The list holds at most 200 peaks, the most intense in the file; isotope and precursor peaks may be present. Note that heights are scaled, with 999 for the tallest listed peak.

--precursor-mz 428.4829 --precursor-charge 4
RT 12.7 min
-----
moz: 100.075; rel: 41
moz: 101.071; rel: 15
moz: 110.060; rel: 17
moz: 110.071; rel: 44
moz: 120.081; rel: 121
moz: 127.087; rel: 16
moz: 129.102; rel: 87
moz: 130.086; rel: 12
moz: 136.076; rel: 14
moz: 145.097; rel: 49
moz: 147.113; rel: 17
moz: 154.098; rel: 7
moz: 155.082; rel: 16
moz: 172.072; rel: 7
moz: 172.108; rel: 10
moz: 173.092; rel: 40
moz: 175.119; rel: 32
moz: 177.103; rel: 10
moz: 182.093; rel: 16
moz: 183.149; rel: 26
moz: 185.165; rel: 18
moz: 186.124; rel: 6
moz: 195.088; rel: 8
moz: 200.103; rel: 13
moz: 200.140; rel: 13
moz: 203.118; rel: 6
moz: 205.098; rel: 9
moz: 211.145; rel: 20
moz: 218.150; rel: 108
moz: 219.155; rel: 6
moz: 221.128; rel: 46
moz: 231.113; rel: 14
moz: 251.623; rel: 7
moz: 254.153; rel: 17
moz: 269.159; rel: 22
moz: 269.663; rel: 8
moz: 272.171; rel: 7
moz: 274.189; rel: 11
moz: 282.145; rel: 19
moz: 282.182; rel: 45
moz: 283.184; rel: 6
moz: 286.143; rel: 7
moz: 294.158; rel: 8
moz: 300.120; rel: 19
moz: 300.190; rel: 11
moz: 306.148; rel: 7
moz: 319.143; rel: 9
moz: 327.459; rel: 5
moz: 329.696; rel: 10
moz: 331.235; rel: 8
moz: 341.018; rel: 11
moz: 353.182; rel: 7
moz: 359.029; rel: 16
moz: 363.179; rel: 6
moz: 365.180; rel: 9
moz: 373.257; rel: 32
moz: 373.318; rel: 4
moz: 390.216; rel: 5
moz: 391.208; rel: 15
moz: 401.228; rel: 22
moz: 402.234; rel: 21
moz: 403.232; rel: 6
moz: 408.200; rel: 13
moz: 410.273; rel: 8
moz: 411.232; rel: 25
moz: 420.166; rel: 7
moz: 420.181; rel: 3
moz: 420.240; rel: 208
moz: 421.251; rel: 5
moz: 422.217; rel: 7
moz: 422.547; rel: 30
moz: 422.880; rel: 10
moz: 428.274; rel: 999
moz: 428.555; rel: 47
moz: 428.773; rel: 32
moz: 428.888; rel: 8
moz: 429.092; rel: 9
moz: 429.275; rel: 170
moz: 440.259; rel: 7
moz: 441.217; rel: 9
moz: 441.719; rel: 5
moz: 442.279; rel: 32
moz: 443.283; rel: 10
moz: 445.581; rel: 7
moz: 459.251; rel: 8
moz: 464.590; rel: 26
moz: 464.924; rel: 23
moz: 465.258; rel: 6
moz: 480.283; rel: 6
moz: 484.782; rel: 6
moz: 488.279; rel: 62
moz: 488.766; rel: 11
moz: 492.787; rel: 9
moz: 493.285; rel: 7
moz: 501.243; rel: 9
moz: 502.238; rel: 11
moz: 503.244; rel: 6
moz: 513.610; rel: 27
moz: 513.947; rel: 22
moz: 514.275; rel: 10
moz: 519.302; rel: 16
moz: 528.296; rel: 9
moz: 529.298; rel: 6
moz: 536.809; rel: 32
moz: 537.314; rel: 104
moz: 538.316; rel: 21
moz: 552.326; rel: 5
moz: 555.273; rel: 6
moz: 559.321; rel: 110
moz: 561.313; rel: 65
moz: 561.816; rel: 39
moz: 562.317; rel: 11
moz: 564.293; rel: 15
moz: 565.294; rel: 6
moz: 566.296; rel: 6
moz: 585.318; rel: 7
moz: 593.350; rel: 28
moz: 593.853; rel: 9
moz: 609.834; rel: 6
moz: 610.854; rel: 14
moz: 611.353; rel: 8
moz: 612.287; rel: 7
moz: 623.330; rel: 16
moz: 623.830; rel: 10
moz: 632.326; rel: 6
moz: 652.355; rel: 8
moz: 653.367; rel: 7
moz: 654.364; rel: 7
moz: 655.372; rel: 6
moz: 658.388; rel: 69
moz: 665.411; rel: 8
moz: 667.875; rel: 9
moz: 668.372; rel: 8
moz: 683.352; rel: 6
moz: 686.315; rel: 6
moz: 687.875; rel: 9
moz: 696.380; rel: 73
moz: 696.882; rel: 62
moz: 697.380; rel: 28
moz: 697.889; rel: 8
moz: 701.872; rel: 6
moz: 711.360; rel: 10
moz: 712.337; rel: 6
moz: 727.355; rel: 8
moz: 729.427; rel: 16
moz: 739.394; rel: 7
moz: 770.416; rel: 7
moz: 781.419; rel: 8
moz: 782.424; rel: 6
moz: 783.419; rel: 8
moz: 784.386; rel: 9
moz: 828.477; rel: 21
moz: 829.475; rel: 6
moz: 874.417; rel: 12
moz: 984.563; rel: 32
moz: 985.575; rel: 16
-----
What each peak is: y(1) (147.113) | y(4) (440.259) | y(5) (537.314) | y(5)++ (269.159) | y(6) (665.411) | y(7) (828.477) | y(9) (984.563) | y(9)++ (492.787) | y(10)++ (561.313) | y(11)++ (610.854) | y(12)++ (667.875) | y(12)+++ (445.581) | y(13)++ (696.380) | y(13)+++ (464.590) | y(14)+++ (513.610) | b(2) (173.092) | b(7) (727.355) | b(8) (784.386) | y(1)-H2O (129.102) | y(1)-NH3 (130.086) | y(13)-NH3++ (687.875) | b(2)-H2O (155.082) | a(2) (145.097) | int(VHG) (294.158) | int(FGN) (319.143) | int(PGHV) (391.208) | int(GNVH) (408.200) | immonium H (110.071) | immonium F (120.081) | immonium Y (136.076) | y(5)++ iso1 (269.663) | y(13)+++ iso1 (464.924) | y(13)+++ iso2 (465.258) | y(9)++ iso1 (493.285) | y(14)+++ iso1 (513.947) | y(5) iso1 (538.316) | y(10)++ iso1 (561.816) | y(10)++ iso2 (562.317) | y(11)++ iso1 (611.353) | y(12)++ iso1 (668.372) | y(13)++ iso1 (696.882) | y(13)++ iso2 (697.380) | y(13)++ iso3 (697.889) | y(7) iso1 (829.475) | y(9) iso1 (985.575)
Proposed sequence: ATFGNVHGVYKPGHVK
How sure: near certain
Mods: none; Molecular formula: C79H119N23O20; Theoretical neutral mass: 1709.9002 Da; Error: +1.4 ppm; Cleavages seen: 12 of 15; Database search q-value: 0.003; Protein match: Fructose-bisphosphate aldolase (Amuc_0721, B2UQ23); Residues: 206-221; Organism: Akkermansia muciniphila; Cleavage: one end was not made by the enzyme; Order not shown by the fragments: A1-T2, G13-V15

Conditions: The sample was taken from Akkermansia muciniphila ATCC BAA-835. Experimental condition: strain: MucT (ATCC BAA-835); material: cells; medium: basal medium; treatment: vehicle control; time: 12 h. Digestion protease: trypsin. The fragmentation method was HCD, and the measurements were made on Orbitrap Exploris 480.